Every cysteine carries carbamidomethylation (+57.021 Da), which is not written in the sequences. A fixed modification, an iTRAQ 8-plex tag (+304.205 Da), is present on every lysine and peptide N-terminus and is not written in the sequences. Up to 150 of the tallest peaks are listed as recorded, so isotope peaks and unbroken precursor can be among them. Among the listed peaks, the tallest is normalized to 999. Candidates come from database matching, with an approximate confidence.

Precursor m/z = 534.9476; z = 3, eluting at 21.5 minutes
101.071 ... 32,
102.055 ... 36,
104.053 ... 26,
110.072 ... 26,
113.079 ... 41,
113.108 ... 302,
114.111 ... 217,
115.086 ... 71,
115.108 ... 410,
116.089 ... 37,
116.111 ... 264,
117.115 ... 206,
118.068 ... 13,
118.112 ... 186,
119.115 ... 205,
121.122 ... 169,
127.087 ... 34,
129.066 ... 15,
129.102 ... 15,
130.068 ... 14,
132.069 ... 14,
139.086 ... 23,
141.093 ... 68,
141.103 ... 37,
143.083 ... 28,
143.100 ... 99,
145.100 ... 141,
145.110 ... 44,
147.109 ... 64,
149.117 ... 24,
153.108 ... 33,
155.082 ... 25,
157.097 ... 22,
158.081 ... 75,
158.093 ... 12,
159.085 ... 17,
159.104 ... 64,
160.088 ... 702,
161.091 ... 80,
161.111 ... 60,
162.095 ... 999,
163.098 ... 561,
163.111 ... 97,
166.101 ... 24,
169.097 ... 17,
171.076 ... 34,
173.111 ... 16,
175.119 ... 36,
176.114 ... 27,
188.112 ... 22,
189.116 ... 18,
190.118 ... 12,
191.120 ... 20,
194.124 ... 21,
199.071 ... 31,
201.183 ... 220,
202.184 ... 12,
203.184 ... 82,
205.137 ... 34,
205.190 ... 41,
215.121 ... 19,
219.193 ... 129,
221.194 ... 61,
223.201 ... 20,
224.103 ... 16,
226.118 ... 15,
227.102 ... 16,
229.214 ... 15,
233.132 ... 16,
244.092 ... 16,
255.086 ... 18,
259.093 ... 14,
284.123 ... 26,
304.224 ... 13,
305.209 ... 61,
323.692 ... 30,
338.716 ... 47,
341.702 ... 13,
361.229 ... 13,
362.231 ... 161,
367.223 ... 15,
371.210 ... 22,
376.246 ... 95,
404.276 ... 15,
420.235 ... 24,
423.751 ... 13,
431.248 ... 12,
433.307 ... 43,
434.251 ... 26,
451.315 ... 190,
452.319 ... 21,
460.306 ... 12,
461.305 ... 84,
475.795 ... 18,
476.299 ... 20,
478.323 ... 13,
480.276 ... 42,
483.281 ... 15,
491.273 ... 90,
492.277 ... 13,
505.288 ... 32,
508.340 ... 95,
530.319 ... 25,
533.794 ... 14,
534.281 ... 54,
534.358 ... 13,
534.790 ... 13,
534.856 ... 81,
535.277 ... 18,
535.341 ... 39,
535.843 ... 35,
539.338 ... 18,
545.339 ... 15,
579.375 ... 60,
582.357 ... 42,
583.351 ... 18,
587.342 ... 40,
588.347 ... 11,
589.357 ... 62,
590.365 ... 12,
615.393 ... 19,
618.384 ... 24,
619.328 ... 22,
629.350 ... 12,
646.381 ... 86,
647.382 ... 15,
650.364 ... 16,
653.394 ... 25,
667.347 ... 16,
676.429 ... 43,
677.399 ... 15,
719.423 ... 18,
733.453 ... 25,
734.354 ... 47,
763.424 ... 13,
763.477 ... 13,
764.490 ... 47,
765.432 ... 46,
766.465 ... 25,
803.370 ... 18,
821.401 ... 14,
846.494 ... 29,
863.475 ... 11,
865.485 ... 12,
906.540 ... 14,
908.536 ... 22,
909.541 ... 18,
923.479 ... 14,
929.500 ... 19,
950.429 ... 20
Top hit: ADQDSEAMK, probable, 90%
Mass error: +1.8 ppm; Matched intensity: 30%; Cleavages seen: 8 of 8; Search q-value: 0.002; From protein: Talin-1 (TLN1, Q9Y490); Organism: Homo sapiens; Order taken from the database: none
Matched peaks:
101.071: immonium Q
102.055: immonium E
104.053: immonium M
113.108: reporter ion
114.111: reporter ion
115.108: reporter ion
116.111: reporter ion
117.115: reporter ion
118.112: reporter ion
119.115: reporter ion
121.122: reporter ion
305.209: intact tag
376.246: b1
433.307: y1-H2O
451.315: y1
452.319: y1 M+1
491.273: b2
492.277: b2 M+1
582.357: y2
619.328: b3
653.394: y3
734.354: b4
803.370: b5-H2O
821.401: b5
950.429: b6

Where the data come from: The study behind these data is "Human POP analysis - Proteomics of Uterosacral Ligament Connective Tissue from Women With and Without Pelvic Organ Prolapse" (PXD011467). Organism of origin: Homo sapiens. The peptides result from digestion with trypsin. Instrument of acquisition: Q Exactive.